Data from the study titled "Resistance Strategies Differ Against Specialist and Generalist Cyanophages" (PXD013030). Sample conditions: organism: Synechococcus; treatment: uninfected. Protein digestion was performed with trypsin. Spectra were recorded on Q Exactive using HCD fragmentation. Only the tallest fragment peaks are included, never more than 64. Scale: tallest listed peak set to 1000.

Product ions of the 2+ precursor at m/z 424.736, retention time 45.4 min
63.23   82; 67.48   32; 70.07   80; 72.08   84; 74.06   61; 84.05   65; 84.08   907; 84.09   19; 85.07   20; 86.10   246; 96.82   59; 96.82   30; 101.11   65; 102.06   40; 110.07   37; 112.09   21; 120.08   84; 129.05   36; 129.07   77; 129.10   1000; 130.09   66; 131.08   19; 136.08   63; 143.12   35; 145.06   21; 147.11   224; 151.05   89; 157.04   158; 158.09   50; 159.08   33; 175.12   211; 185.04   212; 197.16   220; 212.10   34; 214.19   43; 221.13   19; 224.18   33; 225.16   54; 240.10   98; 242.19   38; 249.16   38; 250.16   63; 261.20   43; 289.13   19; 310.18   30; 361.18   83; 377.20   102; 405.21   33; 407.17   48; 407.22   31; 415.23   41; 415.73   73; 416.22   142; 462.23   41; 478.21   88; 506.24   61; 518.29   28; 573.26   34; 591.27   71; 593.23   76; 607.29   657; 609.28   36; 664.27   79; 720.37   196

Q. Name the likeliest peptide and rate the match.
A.
- KITEAMR, probability 99%

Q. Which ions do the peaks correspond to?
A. {"immonium K-NH3": 84.08, "y5": 607.29, "immonium L/I": 86.10, "y1": 175.12, "y6": 720.37, "p-NH3++": 416.22, "y3": 377.20, "p-H2O++": 415.73, "immonium E-H2O": 84.05, "a1": 101.11, "y4": 506.24, "immonium T": 74.06, "b2-NH3": 225.16, "y1-NH3": 158.09, "a2": 214.19, "immonium E": 102.06, "b2": 242.19, "b2-H2O": 224.18, "immonium R-NH3": 112.09, "y2-NH3": 289.13}

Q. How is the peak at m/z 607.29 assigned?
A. Assignment for m/z 607.29: y5, i.e. the last 5 residues (TEAMR), charge 1+.

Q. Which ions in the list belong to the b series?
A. b2.

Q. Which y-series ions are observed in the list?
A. y1, y3, y4, y5 and y6.

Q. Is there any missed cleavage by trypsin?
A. The missed-cleavage count is 1, with no cut after K1.